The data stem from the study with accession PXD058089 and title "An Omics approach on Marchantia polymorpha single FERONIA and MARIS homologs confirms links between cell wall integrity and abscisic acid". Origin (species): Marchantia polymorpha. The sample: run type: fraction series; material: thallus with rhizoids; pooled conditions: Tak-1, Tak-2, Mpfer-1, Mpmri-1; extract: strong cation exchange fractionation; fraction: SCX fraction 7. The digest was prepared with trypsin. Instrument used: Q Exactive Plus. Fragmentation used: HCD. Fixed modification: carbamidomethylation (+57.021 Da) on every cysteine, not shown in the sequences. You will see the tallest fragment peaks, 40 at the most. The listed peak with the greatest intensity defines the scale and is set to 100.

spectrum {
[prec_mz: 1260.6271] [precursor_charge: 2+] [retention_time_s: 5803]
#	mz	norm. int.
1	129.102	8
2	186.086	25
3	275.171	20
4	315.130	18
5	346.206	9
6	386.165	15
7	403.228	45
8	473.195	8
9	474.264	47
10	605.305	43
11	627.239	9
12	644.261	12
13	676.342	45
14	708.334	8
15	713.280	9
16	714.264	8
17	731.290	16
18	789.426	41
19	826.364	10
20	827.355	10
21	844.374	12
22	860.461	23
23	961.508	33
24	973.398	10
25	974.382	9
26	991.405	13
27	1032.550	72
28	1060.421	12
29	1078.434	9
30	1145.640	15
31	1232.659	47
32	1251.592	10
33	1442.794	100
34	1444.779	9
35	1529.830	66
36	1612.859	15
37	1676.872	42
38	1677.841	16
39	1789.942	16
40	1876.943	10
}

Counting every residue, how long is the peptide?
It has 27 residues.

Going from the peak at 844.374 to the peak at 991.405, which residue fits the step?
Subtraction gives 147.031, which matches the residue mass of methionine (M) with oxidation (147.035).

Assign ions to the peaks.
129.102 y1-H2O
186.086 b2
275.171 y3
315.130 b3
346.206 y4
386.165 b4
403.228 y5
473.195 b5
474.264 y6
605.305 y7
627.239 b7-NH3
644.261 b7
676.342 y8
713.280 b8-H2O
714.264 b8-NH3
731.290 b8
789.426 y9
826.364 b9-H2O
827.355 b9-NH3
844.374 b9
860.461 y10
961.508 y11
973.398 b10-H2O
974.382 b10-NH3
991.405 b10
1032.550 y12
1060.421 b11-H2O
1078.434 b11
1232.659 y14
1442.794 y16
1529.830 y17
1612.859 y18-CH4SO
1676.872 y18
1789.942 y19

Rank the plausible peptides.
NAEASGNSLM(ox)SPISIATALAMAGAGAK
P(correct): 0.99
Next best: none

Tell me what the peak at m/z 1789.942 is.
That's y19 at m/z 1789.942, in other words the last 19 residues (LMSPISIATALAMAGAGAK), charge 1+.

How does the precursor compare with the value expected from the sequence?
Calculated m/z 1260.6253 implies an error of +1.5 ppm.

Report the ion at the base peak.
The m/z 1442.794 peak is y16, meaning the last 16 residues (PISIATALAMAGAGAK), charge 1+.

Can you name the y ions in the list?
y3, y4, y5, y6, y7, y8, y9, y10, y11, y12, y14, y16, y17, y18 and y19.